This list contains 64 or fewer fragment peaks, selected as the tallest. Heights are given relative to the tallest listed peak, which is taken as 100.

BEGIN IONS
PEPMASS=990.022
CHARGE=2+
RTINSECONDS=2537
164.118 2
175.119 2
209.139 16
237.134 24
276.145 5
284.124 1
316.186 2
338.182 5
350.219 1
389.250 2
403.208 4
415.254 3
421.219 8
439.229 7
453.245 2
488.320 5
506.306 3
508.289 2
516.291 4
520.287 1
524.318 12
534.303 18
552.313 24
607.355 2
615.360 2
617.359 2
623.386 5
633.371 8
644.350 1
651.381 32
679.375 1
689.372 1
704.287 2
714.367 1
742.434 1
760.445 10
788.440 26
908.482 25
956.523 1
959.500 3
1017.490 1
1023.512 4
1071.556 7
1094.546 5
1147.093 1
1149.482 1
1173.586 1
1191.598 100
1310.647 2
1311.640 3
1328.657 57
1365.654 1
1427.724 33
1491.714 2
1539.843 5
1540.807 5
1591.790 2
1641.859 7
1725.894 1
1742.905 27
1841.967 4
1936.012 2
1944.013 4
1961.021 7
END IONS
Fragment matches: y1 +R (175.119), y3 +LT (389.250), y4 +V (488.320), y5 +E (617.359), y7 +YQ (908.482), y8 +D (1023.512), y9 +A (1094.546), y10 +P (1191.598), y11 +H (1328.657), y12 +V (1427.724), y12 2+ (714.367), y13 +I (1540.807), y14 +T (1641.859), y15 +T (1742.905), y16 +V (1841.967), b2 +HV (237.134), b3 +T (338.182), b4 +T (439.229), b5 +I (552.313), b6 +V (651.381), b7 +H (788.440), b9 +PA (956.523), b10 +D (1071.556), b13 +YQE (1491.714), y10-H2O (1173.586), y11-H2O (1310.647), y11-NH3 (1311.640), b4-H2O (421.219), b5-H2O (534.303), b6-H2O (633.371), a2 (209.139), a5 (524.318), a6 (623.386), a7 (760.445), PAD internal (284.124), TTI internal (316.186), IVH internal (350.219), VTTI internal (415.254), PADYQE internal (704.287)
Candidate: HVTTIVHPADYQEVLTR - near certain, 99%
Elemental formula: C88H139N25O27
Share of listed intensity explained: 89%
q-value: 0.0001
Neutral mass: 1978.029 Da

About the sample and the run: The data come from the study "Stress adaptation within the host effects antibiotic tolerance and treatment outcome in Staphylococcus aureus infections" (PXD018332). The sample analysed here came from Staphylococcus aureus. Proteins were digested with trypsin. Analysis was carried out on Q Exactive.